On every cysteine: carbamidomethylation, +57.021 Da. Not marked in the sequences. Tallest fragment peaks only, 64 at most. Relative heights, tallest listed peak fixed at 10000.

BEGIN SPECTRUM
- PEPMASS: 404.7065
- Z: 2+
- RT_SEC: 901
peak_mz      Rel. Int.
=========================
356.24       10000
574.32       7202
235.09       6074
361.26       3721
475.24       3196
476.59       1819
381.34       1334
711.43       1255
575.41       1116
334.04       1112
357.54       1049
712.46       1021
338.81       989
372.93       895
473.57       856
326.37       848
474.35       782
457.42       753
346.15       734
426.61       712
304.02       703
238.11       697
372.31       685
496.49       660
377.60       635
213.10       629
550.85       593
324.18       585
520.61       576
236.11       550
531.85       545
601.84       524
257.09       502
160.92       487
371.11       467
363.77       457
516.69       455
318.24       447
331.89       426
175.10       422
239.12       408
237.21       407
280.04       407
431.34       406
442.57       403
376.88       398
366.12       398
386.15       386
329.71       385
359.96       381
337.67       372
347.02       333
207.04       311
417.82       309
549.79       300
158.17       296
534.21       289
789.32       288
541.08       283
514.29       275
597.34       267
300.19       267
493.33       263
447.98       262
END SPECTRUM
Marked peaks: 175.10 y1+; 346.15 y3+; 475.24 y4+; 574.32 y5+; 711.43 y6+; 356.24 y6++; 235.09 b2+; 334.04 b3+; 207.04 a2+; 575.41 y5+ isotope
ID: PHVENGR
How sure: very strong
Competing matches: none in contention
Mods: none
Molecular formula: C33H53N13O11
Precursor mass error: -0.4 ppm
Explained intensity: 49%
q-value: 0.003
Taxon: Homo sapiens
Precursor neutral mass: 807.398 Da

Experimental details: The sample was taken from Homo sapiens. Experimental condition: material: blood plasma, immunodepleted of 14 abundant proteins. Proteins were subjected to digestion with trypsin. Instrument = LTQ Orbitrap Elite; fragmentation = CID. Fragment masses are of low resolution, good to about 0.5 m/z.